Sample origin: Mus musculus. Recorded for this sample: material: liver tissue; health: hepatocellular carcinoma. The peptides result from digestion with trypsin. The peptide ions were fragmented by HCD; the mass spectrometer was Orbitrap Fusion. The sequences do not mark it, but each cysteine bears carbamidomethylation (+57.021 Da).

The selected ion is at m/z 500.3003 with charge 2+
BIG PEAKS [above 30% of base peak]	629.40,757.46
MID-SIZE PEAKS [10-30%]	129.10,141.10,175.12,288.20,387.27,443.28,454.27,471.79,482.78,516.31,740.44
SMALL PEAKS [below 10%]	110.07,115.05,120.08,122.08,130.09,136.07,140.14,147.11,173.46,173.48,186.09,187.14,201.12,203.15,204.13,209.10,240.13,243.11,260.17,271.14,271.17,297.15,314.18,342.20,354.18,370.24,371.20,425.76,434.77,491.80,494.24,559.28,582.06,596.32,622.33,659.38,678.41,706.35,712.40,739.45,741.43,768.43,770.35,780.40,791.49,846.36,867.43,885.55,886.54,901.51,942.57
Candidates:
* K(gg)QLEVIR (confidence 0.99)
Formula: C43H78N14O13 | Calculated mass: 998.5873 Da | Bond coverage: 6 of 6 | Taxon: Mus musculus | Precursor neutral mass: 998.586 Da | Order taken from the database: none
Ions assigned: 175.12 -> y(1) | 271.17 -> y(2)-NH3 | 288.20 -> y(2) | 342.20 -> LEV internal | 354.18 -> b(2)-NH3 | 371.20 -> b(2) | 387.27 -> y(3) | 516.31 -> y(4) | 629.40 -> y(5) | 712.40 -> b(5) | 739.45 -> y(6)-H2O | 740.44 -> y(6)-NH3 | 757.46 -> y(6)